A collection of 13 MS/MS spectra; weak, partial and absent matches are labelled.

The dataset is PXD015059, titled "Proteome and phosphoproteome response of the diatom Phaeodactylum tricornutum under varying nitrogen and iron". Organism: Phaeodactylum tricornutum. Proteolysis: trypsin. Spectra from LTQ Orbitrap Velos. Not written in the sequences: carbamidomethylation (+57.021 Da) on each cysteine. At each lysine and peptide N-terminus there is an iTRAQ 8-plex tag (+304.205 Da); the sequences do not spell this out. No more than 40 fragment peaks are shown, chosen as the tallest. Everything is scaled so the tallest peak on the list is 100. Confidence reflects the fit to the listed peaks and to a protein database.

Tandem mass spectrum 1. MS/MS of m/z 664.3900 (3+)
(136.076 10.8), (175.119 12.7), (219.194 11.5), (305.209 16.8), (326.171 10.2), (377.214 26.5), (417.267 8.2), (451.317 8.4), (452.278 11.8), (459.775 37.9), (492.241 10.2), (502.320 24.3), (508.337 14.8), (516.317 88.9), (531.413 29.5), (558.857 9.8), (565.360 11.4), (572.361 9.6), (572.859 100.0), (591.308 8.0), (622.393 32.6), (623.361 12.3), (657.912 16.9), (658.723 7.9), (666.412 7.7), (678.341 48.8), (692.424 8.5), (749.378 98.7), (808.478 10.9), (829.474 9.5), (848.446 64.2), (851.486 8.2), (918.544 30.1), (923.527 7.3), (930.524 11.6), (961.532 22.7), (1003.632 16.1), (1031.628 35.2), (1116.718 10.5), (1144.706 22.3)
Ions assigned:
* 451.317 = y1 +K
* 508.337 = y2 +G
* 623.361 = y3 +N(deam)
* 851.486 = y5 +DL
* 452.278 = b1 +F
* 565.360 = b2 +I
* 666.412 = b3 +T
* 829.474 = b4 +Y
* 930.524 = b5 +T
* 136.076 = immonium Y
* 305.209 = whole tag
Potential peptides:
  FITYTPLDLN(deam)GK [85%]
Chemical formula: C79[13C]14H147N19[15N]2O26
Protein: Large ribosomal subunit protein uL4c (rpl4, A0T0H9)
Residues whose order the peaks leave open: P6-L7, D8-L9

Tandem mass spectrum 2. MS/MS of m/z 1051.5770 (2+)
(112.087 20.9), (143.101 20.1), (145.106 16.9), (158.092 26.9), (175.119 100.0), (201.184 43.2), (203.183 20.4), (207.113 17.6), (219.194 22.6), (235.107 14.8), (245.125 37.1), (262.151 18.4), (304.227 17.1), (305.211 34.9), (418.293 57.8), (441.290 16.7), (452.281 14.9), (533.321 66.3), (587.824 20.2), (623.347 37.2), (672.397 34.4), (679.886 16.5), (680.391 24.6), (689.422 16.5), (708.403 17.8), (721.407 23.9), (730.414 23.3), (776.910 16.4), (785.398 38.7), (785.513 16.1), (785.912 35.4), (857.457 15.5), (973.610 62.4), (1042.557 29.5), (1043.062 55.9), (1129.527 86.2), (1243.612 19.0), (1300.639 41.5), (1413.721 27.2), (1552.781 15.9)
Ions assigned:
* 175.119 = y1 +R
* 262.151 = y2 +S
* 857.457 = y7
* 1243.612 = y10 +PW(diox)A
* 1300.639 = y11 +G
* 1413.721 = y12 +L
* 785.398 = y13++ +R
* 418.293 = b1 +I
* 533.321 = b2 +D
* 689.422 = b3 +R
* 587.824 = b7++
* 623.347 = b8++ +A
* 679.886 = b9++ +L
* 730.414 = b10++ +T
* 158.092 = y1-NH3
* 245.125 = y2-NH3
* 1129.527 = y9-NH3
* 1552.781 = y13-NH3
* 776.910 = y13-NH3++
* 672.397 = b3-NH3
* 721.407 = b10-H2O++
* 1042.557 = precursor-H2O++
* 1043.062 = precursor-NH3++
* 207.113 = FS-CO internal
* 235.107 = FS internal
* 112.087 = immonium R-NH3
* 305.211 = whole tag
* 680.391 = b9++ M+1
Potential peptides:
  IDRLGPW(diox)ALTFSFSR [90%]
Chemical formula: C90[13C]7H148N25[15N]O26
Protein: Fructose-bisphosphate aldolase (PTTT1_LOCUS32961, A0A8J9TRB0)
Residues whose order the peaks leave open: P6-W7, F11-F13

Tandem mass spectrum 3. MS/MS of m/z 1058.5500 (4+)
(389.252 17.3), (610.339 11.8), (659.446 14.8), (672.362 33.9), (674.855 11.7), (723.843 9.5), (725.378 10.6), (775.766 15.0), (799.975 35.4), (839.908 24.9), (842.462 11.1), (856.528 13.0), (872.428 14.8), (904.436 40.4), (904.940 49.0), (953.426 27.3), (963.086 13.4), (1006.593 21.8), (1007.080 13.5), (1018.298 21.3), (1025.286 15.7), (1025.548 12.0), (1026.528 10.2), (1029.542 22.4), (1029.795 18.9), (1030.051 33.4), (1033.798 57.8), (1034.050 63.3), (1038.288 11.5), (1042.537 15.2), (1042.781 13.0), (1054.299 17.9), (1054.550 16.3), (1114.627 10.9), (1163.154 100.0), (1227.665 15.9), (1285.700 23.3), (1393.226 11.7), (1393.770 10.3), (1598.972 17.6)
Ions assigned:
* 389.252 = y3 +TLR
* 672.362 = y6 +PAD
* 842.462 = y8 +GI
* 1598.972 = y12
* 799.975 = y12++
* 856.528 = y13++ +I
* 963.086 = y16++ +GGV
* 1006.593 = y17++ +S
* 1114.627 = y19++ +SE
* 1163.154 = y20++ +P
* 775.766 = y20+++
* 1227.665 = y21++ +E
* 659.446 = b3 +RVV
* 723.843 = b10++
* 953.426 = b14++
* 610.339 = b9-H3PO4++
* 674.855 = b10-H3PO4++
* 725.378 = b11-H3PO4++
* 839.908 = b13-H3PO4++
* 904.436 = b14-H3PO4++
* 1033.798 = precursor-H3PO4++++
* 904.940 = b14-H3PO4++ M+1
* 1034.050 = precursor-H3PO4++++ M+1
Potential peptides:
  RVVSS(ph)GSLM(ox)ETNDEPSESGGVIPVKQGIPADTLR isolated at M+1 [35%]
  RVVSSGS(ph)LM(ox)ETNDEPSESGGVIPVKQGIPADTLR isolated at M+1 [30%]
  RVVS(ph)SGSLM(ox)ETNDEPSESGGVIPVKQGIPADTLR isolated at M+1 [25%]
The site of the modification is ambiguous.
Protein: Biotin carboxylase (ACC2, B7GEB5)

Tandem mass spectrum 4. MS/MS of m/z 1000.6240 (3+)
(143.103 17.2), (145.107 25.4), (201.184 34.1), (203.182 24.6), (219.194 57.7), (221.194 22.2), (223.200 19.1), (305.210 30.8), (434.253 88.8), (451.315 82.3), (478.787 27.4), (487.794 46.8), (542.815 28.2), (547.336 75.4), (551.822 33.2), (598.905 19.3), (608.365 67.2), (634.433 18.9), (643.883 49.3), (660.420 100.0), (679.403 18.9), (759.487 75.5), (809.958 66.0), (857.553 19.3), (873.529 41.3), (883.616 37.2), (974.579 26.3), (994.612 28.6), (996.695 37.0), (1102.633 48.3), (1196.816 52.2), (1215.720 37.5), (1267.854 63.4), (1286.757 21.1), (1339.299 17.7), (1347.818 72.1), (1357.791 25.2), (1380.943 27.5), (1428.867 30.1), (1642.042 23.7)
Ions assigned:
* 451.315 = y1 +K
* 883.616 = y2 +K
* 996.695 = y3 +L
* 1196.816 = y5 +SL
* 598.905 = y5++
* 1267.854 = y6 +A
* 634.433 = y6++
* 1380.943 = y7 +L
* 1642.042 = y9 +NF
* 434.253 = b1 +E
* 547.336 = b2 +I
* 660.420 = b3 +I
* 759.487 = b4 +V
* 873.529 = b5 +N
* 974.579 = b6 +T
* 1102.633 = b7 +Q
* 1215.720 = b8 +L
* 1286.757 = b9 +A
* 1357.791 = b10 +A
* 994.612 = precursor-NH3+++
* 305.210 = whole tag
Potential peptides:
  EIIVNTQLAANFLASLLKK isolated at M+1 [99%]
Chemical formula: C117[13C]21H236N33[15N]3O36
Protein: Ribosomal protein (PTTT1_LOCUS25626, A0A8J9X2Z5)
Residues whose order the peaks leave open: N11-F12, S15-L16

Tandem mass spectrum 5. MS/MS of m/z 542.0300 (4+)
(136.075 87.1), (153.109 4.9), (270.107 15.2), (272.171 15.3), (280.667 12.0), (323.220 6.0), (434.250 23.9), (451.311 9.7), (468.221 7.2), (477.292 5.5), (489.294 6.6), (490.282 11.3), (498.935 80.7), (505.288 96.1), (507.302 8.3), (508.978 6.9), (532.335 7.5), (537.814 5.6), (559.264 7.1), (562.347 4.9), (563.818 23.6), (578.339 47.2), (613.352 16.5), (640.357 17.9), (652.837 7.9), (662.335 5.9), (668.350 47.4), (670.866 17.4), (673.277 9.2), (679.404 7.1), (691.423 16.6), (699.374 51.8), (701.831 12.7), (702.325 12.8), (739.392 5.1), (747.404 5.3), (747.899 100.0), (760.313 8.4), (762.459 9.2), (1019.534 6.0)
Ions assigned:
* 272.171 = y2 +PR
* 673.277 = y5 +PHS(ph)
* 760.313 = y6 +S
* 559.264 = y9++ +PFL
* 701.831 = y12++ +PTS
* 468.221 = y12+++
* 507.302 = b2 +TT
* 578.339 = b3 +A
* 691.423 = b4 +I
* 762.459 = b5 +A
* 662.335 = y6-H3PO4
* 1019.534 = y9-H3PO4
* 652.837 = y12-H3PO4++
* 489.294 = b2-H2O
Potential peptides:
  TTAIAPTSPFLSPHS(ph)PR isolated at M+1 [85%]
  TTAIAPTSPFLS(ph)PHSPR isolated at M+1 [15%]
The site of the modification is ambiguous.
Chemical formula: C87[13C]7H151N25[15N]O30P
Protein: Cdc23 domain-containing protein (PTTT1_LOCUS50263, A0A8J9SGD2)
Residues whose order the peaks leave open: T1-T2, P6-S8, P9-L11, P13-S15, P16-R17

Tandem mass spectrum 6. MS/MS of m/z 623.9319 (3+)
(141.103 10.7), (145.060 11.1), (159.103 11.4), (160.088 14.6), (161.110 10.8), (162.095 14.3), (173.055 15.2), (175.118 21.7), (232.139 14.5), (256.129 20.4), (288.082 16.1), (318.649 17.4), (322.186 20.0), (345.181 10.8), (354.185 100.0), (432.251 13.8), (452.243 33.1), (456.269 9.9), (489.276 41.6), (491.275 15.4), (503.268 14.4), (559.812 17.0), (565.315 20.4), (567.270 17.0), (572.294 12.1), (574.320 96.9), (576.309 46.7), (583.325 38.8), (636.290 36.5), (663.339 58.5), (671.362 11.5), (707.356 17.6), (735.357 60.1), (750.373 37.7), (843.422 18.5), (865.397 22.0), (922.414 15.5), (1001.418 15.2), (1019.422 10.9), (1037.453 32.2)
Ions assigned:
* 175.118 = y1 +R
* 232.139 = y2 +G
* 432.251 = y4 +SL
* 489.276 = y5 +G
* 576.309 = y6 +S
* 663.339 = y7 +S
* 750.373 = y8 +S
* 865.397 = y9 +D
* 922.414 = y10 +G
* 1037.453 = y11 +N(deam)
* 452.243 = b1 +M(ox)
* 567.270 = b2 +D
* 1019.422 = y11-H2O
* 636.290 = b3-H3PO4
* 735.357 = b4-H3PO4
* 145.060 = SG internal
* 173.055 = N(deam)G internal
* 288.082 = N(deam)GD internal
Potential peptides:
  M(ox)DS(ph)VN(deam)GDSSSGSLGR [75%]
  M(ox)DS(ph)VNGDSSSGSLGR isolated at M+1 [10%]
Deamidation and a 13C precursor both add about 1 Da.
Protein: Uncharacterized protein (PTTT1_LOCUS12066, A0A8J9S2X4)

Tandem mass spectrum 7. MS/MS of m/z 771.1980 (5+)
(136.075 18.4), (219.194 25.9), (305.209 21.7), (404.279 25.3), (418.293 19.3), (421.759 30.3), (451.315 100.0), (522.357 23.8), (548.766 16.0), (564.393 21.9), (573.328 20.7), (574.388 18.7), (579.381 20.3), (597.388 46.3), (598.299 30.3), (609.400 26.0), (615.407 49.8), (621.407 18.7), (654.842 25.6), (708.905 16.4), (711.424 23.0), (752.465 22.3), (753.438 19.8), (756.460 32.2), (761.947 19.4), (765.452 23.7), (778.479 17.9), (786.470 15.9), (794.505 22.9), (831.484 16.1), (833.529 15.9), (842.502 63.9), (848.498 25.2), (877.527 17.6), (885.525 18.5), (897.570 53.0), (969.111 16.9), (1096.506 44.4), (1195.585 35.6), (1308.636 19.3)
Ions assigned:
* 451.315 = y1 +K
* 842.502 = y4 +PFF
* 421.759 = y4++
* 1096.506 = b7
* 1195.585 = b8 +V
* 305.209 = whole tag
Potential peptides:
  ANQDTFDVIVTDSSDPVGPASVLFETPFFK [60%]

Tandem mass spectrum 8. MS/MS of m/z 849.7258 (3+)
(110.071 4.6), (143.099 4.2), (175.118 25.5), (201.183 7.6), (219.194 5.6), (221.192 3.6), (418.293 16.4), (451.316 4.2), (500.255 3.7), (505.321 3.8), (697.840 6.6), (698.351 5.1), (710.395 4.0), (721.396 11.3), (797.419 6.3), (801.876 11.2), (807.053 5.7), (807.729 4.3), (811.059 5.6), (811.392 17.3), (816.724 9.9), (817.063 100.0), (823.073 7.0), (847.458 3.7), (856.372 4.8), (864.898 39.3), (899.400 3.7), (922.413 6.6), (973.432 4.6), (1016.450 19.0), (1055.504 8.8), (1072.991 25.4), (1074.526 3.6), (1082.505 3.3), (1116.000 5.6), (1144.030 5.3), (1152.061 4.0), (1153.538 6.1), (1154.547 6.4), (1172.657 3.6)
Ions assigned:
* 175.118 = y1 +R
* 500.255 = y4 +TSH
* 710.395 = y6 +PL
* 797.419 = y7 +S
* 1055.504 = y9 +EE
* 801.876 = y13++
* 418.293 = b1 +L
* 505.321 = b2 +S
* 721.396 = b4 +TN(deam)
* 864.898 = y15-H3PO4++
* 922.413 = y16-H3PO4++
* 1016.450 = y18-H3PO4++
* 697.840 = b10-H3PO4++
* 817.063 = precursor-H3PO4+++
* 110.071 = immonium H
Potential peptides:
  LSTN(deam)GS(ph)FREDEESPLTSHR [90%]
Chemical formula: C96[13C]7H164N30[15N]O42P
Protein: Uncharacterized protein (PHATRDRAFT_44638, B7FUR9)
Residues whose order the peaks leave open: T3-N4, G5-S6, F7-D10, P14-L15, T16-H18

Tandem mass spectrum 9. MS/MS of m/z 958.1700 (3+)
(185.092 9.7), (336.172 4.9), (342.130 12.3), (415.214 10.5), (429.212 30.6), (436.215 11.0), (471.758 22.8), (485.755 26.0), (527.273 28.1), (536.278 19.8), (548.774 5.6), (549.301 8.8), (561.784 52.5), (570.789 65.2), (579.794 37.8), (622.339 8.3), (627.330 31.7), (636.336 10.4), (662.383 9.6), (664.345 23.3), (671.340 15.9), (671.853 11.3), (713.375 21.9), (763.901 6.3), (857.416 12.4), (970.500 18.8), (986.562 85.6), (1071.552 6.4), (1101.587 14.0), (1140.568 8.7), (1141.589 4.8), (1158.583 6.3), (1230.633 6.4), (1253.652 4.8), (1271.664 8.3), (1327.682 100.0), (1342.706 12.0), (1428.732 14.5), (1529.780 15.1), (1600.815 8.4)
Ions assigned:
* 436.215 = y4
* 549.301 = y5 +L
* 662.383 = y6 +L
* 986.562 = y9 +PNL
* 1101.587 = y10 +D
* 1230.633 = y11 +E
* 1327.682 = y12 +P
* 664.345 = y12++
* 1428.732 = y13 +T
* 1529.780 = y14 +T
* 1600.815 = y15 +A
* 671.340 = b4
* 336.172 = b4++
* 857.416 = b5 +W
* 429.212 = b5++
* 970.500 = b6 +I
* 485.755 = b6++
* 1071.552 = b7 +T
* 536.278 = b7++
* 1158.583 = b8 +S
* 579.794 = b8++
* 1271.664 = b9 +L
* 636.336 = b9++
* 1342.706 = b10 +A
* 671.853 = b10++
* 527.273 = b7-H2O++
* 1140.568 = b8-H2O
* 570.789 = b8-H2O++
* 1253.652 = b9-H2O
* 627.330 = b9-H2O++
* 713.375 = b11-H2O++
* 763.901 = b12-H2O++
* 342.130 = PED internal
Potential peptides:
  GHGDWITSLATTPEDPNLLLSSSR isolated at M+1 [99%]
Chemical formula: C118[13C]7H199N34[15N]O42
Protein: Guanine nucleotide-binding protein subunit beta-like protein (PTTT1_LOCUS40887, A0A8J9XAI7)
Residues whose order the peaks leave open: G1-D4, P16-L18, S21-R24

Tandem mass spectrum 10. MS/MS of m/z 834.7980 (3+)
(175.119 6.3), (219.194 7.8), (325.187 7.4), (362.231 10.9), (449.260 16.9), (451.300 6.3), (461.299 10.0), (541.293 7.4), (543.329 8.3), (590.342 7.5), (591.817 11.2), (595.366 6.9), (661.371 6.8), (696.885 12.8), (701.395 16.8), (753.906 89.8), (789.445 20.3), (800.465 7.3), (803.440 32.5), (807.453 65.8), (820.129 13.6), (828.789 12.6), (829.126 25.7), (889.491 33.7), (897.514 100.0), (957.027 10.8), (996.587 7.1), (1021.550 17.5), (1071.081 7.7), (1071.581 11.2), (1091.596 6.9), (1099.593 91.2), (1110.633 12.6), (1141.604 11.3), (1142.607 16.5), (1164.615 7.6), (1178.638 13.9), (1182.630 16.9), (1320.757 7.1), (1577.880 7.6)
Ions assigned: nothing assigned
Potential peptides: none found

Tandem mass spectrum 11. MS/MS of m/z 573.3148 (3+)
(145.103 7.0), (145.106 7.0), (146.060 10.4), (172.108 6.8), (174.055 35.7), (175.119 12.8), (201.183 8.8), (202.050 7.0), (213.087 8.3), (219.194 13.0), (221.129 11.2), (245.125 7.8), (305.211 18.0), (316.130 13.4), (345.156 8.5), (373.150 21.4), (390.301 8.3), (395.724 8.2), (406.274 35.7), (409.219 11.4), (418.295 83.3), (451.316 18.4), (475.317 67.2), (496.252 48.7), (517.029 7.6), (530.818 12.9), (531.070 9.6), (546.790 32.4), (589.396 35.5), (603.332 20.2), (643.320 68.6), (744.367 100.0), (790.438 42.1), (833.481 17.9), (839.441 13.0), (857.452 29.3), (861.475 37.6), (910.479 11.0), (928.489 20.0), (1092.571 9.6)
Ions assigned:
* 175.119 = y1 +R
* 409.219 = y3 +FS
* 496.252 = y4 +S
* 643.320 = y5 +F
* 744.367 = y6 +T
* 857.452 = y7 +L
* 928.489 = y8 +A
* 418.295 = b1 +L
* 475.317 = b2 +G
* 790.438 = b4 +PW(diox)
* 861.475 = b5 +A
* 245.125 = y2-NH3
* 839.441 = y7-H2O
* 910.479 = y8-H2O
* 390.301 = a1
* 833.481 = a5
* 316.130 = PW(diox) internal
* 373.150 = GPW(diox) internal
* 305.211 = whole tag
Potential peptides:
  LGPW(diox)ALTFSFSR [90%]
Chemical formula: C74[13C]7H120N19[15N]O21
Protein: Fructose-bisphosphate aldolase (PTTT1_LOCUS32961, A0A8J9TRB0)
Residues whose order the peaks leave open: P3-W4, F10-S11

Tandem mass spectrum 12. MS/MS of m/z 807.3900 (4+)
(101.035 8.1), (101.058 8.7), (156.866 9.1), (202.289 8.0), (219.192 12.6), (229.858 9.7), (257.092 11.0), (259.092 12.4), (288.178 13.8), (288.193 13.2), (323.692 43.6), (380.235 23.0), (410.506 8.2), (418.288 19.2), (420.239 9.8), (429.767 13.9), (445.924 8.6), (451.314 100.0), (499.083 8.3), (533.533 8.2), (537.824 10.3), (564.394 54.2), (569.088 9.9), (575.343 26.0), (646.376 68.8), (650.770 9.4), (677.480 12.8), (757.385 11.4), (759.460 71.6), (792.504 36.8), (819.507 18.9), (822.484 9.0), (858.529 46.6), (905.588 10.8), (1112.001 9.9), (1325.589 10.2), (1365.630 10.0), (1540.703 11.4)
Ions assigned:
* 451.314 = y1 +K
* 564.394 = y2 +L
* 677.480 = y3 +L
* 792.504 = y4 +D
* 905.588 = y5 +I
* 1325.589 = y21++
* 575.343 = b3 +AAQ
* 646.376 = b4 +A
* 759.460 = b5 +I
* 858.529 = b6 +V
* 1365.630 = b11-H2O
Potential peptides:
  AAQAIVGS(ph)EDGSDVEDM(ox)DEIDLLK isolated at M+2 [50%]
  AAQAIVGSEDGS(ph)DVEDM(ox)DEIDLLK isolated at M+2 [40%]
The site of the modification is ambiguous.
Protein: Uncharacterized protein (PTTT1_LOCUS3688, A0A8J9X132)

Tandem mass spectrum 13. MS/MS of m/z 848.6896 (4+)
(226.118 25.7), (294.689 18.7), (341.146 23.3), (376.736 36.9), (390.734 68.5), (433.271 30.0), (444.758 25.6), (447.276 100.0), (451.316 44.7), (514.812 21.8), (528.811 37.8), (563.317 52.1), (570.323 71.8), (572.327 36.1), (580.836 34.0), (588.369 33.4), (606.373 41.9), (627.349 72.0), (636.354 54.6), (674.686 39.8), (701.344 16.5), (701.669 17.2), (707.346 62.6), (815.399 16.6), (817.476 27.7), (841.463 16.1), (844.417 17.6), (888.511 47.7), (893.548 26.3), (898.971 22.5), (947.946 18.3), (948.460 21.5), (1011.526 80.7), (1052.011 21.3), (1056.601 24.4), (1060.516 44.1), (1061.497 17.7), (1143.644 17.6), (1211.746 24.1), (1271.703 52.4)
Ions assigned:
* 451.316 = y1 +K
* 588.369 = y2 +H
* 294.689 = y2++
* 817.476 = y4 +TQ
* 888.511 = y5 +A
* 444.758 = y5++
* 1211.746 = y8 +PLL
* 606.373 = y8++
* 947.946 = y14++
* 1060.516 = y16++ +PQ
* 707.346 = y16+++
* 433.271 = b1 +Q
* 570.323 = b2 +H
* 390.734 = b4++ +PL
* 893.548 = b5 +L
* 447.276 = b5++
* 1056.601 = b6 +Y
* 528.811 = b6++
* 1143.644 = b7 +S
* 572.327 = b7++
* 1271.703 = b8 +Q
* 636.354 = b8++
* 841.463 = y13-H3PO4++
* 898.971 = y14-H3PO4++
* 1011.526 = y16-H3PO4++
* 1052.011 = y16-NH3++
* 563.317 = b7-H2O++
* 627.349 = b8-H2O++
* 226.118 = QP internal
* 341.146 = PQD internal
Potential peptides:
  QHPLLYSQPQDSNEAS(ph)PLLATQHK isolated at M+1 [80%]
  QHPLLYSQPQDS(ph)NEASPLLATQHK isolated at M+1 [15%]
The site of the modification is ambiguous.
Protein: Two-pore calcium channel (PHATRDRAFT_bd1654, B7S417)